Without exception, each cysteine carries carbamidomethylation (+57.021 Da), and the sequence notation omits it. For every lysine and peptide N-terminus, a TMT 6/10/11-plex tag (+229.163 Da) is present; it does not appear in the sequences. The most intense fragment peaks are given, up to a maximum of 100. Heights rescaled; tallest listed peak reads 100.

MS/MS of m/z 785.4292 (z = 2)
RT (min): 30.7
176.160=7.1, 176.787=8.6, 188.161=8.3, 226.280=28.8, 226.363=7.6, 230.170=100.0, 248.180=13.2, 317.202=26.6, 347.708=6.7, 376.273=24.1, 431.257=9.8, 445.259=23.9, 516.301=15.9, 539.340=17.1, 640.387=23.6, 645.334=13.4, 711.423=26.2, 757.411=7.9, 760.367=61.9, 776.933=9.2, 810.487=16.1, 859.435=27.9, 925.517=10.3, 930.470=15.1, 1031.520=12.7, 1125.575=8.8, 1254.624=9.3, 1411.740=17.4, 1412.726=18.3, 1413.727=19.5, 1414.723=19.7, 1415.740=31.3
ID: SQAEDVATYK [99%]
PTMs: only the fixed ones; Monoisotopic mass: 1568.8452 Da; Precursor mass error: -0.8 ppm; Share of listed intensity explained: 64%; Cleavages seen: 9 of 9; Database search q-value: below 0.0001; Source protein: Histone acetyltransferase KAT2A (KAT2A, Q92830); Residues: 280-289; Organism: Homo sapiens
Labelled peaks: 230.170: whole tag; 760.367: b5; 859.435: b6; 317.202: b1; 711.423: y4; 376.273: y1; 445.259: b2; 640.387: y3; 539.340: y2; 810.487: y5; 516.301: b3; 930.470: b7; 645.334: b4; 1031.520: b8; 925.517: y6

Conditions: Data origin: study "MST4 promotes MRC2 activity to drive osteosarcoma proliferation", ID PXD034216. The sample originates from Homo sapiens. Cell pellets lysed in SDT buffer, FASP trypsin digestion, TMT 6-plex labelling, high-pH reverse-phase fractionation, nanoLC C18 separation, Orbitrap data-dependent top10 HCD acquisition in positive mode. The sample: strain: SaOS-2; material: osteosarcoma cells; tmt mix: MST4 overexpression and empty vector control, three replicates each. Digestion of the proteins employed trypsin. Tandem mass spectra were obtained on Orbitrap Fusion by means of HCD fragmentation.